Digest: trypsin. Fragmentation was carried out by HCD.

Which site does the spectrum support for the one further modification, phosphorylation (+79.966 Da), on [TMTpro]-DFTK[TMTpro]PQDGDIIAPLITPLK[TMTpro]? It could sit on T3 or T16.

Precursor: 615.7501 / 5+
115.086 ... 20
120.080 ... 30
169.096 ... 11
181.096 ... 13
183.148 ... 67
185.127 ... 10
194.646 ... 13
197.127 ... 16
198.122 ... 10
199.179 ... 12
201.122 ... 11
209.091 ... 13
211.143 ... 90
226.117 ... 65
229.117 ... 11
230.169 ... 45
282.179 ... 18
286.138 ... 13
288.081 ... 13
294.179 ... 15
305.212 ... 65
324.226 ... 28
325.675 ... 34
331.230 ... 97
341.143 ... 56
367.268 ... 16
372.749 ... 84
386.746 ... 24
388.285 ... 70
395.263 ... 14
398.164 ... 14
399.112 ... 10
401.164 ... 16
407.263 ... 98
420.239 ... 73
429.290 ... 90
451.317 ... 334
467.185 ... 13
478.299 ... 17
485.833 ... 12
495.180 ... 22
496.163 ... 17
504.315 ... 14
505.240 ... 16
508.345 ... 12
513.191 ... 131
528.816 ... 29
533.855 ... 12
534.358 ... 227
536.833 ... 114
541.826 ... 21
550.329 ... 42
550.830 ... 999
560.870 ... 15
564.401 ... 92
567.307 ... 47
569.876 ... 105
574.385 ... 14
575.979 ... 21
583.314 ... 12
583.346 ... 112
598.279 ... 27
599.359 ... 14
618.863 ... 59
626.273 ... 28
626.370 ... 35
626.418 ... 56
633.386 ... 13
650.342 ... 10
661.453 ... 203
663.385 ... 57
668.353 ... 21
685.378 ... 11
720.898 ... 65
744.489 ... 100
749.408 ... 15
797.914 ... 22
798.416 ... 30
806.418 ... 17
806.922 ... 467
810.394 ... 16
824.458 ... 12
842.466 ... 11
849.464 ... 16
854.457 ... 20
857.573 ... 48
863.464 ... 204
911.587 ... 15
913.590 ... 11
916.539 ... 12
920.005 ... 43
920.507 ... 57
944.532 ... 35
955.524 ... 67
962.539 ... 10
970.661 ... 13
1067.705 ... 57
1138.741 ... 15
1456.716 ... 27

The site turns out to be T16: [TMTpro]-DFTK[TMTpro]PQDGDIIAPLIT[Phospho]PLK[TMTpro]. T16 fits b4++ at 550.830, b9++ at 806.922 and b10++ at 863.464; the alternative, T3, fails to.

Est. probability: 99%
Assigned peaks:
| m/z | ion |
|---|---|
| 120.080 | immonium F |
| 169.096 | int. AP |
| 183.148 | int. PL-CO |
| 185.127 | int. IA |
| 198.122 | int. PQ-CO |
| 201.122 | int. DI-CO |
| 211.143 | int. PL |
| 226.117 | int. PQ |
| 229.117 | int. DI |
| 282.179 | int. IAP |
| 286.138 | int. GDI |
| 288.081 | int. DGD |
| 305.212 | cleaved tag |
| 324.226 | int. PLI |
| 331.230 | y3++ |
| 341.143 | int. PQD |
| 372.749 | y4-H3PO4++ |
| 395.263 | int. IIAP |
| 398.164 | int. PQDG |
| 401.164 | int. DGDI |
| 420.239 | b1 |
| 429.290 | y5-H3PO4++ |
| 451.317 | y1 |
| 485.833 | y6-H3PO4++ |
| 505.240 | int. PLIT[Phospho] |
| 513.191 | int. PQDGD |
| 534.358 | y7-H3PO4++ |
| 541.826 | b4-H2O++ |
| 550.830 | b4++ |
| 564.401 | y2 |
| 567.307 | b2 |
| 569.876 | y8-H3PO4++ |
| 583.346 | y7++ |
| 599.359 | b5++ |
| 618.863 | y8++ |
| 626.273 | int. PQDGDI |
| 626.418 | y9-H3PO4++ |
| 650.342 | b3-H2O |
| 661.453 | y3 |
| 663.385 | b6++ |
| 668.353 | b3 |
| 720.898 | b7++ |
| 744.489 | y4-H3PO4 |
| 749.408 | b8++ |
| 797.914 | b9-H2O++ |
| 798.416 | b9-NH3++ |
| 806.922 | b9++ |
| 824.458 | y4-H2O |
| 842.466 | y4 |
| 854.457 | b10-H2O++ |
| 857.573 | y5-H3PO4 |
| 863.464 | b10++ |
| 920.005 | b11++ |
| 920.507 | b11++ M+1 |
| 955.524 | b12++ |
| 970.661 | y6-H3PO4 |
| 1067.705 | y7-H3PO4 |
| 1138.741 | y8-H3PO4 |